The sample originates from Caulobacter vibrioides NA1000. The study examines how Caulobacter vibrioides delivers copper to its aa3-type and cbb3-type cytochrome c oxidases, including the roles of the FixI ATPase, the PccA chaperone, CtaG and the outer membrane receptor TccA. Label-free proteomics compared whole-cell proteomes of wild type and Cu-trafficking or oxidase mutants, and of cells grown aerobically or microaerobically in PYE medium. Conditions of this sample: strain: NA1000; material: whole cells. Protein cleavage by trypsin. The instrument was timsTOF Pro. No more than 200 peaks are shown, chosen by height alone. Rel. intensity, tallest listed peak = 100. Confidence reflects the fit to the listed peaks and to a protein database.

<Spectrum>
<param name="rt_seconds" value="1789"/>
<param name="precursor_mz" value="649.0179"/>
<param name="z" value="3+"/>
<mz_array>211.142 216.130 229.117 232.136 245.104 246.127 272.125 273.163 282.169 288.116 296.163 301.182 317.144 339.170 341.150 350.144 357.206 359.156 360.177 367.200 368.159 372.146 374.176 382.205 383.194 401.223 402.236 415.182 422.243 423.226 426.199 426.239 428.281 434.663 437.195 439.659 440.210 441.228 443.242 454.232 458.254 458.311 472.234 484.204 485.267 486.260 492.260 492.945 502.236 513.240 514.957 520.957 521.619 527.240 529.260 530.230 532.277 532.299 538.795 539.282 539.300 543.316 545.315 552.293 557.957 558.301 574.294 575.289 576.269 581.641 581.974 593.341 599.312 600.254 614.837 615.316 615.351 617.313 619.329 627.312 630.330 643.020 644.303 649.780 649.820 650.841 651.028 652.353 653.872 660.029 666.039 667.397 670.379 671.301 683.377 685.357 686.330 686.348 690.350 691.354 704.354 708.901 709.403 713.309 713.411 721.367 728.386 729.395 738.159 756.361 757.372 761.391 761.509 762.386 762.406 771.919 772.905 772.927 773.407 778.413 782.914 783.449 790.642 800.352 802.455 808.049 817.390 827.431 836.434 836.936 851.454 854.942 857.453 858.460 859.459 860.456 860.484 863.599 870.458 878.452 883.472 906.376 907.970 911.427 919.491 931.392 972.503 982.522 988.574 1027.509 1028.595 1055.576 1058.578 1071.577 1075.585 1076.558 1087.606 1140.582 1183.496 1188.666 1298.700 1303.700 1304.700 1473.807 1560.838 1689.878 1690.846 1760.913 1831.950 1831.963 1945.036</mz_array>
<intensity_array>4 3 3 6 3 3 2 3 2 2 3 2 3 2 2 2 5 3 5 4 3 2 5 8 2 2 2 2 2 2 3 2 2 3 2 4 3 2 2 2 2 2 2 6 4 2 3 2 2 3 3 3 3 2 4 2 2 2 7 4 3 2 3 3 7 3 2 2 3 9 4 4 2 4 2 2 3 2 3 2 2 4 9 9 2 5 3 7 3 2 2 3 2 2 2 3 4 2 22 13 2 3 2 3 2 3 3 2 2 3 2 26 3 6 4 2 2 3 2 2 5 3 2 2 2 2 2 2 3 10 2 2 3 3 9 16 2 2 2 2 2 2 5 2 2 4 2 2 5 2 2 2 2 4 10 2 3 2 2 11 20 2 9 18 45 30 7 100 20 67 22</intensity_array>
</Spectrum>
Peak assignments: 229.117 internal LD | 272.125 internal AAE | 359.156 internal AAES | 367.200 b(4)-H2O | 454.232 b(5)-H2O | 472.234 b(5) | 486.260 y(10)-NH3^2+ | 529.260 b(6) | 532.277 y(5) | 615.316 y(6)-H2O | 643.020 parent-H2O^3+ | 652.353 y(13)^2+ | 690.350 y(7) | 691.354 y(7) iso1 | 708.901 y(14)^2+ | 709.403 y(14)^2+ iso1 | 761.391 y(8) | 771.919 y(16)-H2O^2+ | 836.434 y(17)-H2O^2+ | 836.936 y(17)-NH3^2+ | 857.453 b(18)^2+ | 860.456 y(9) | 870.458 b(9) | 907.970 y(19)-NH3^2+ | 1075.585 y(11) | 1188.666 y(12) | 1303.700 y(13) | 1473.807 y(15) | 1560.838 y(16) | 1689.878 y(17) | 1760.913 y(18) | 1831.950 y(19) | 1945.036 parent
Candidates, best first:
* IAAESGLDLSKVAGTGKDGR (99%)
Molecular formula: C81H141N25O30
Calculated monoisotopic mass: 1944.0276 Da
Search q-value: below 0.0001
Protein match: Dihydrolipoyllysine-residue succinyltransferase component of 2-oxoglutarate dehydrogenase complex (sucB, A0A0H3C529)
Neutral mass: 1944.032 Da
Order not fixed by the main ion series: S10-K11, G14-T15, G16-D18, G19-R20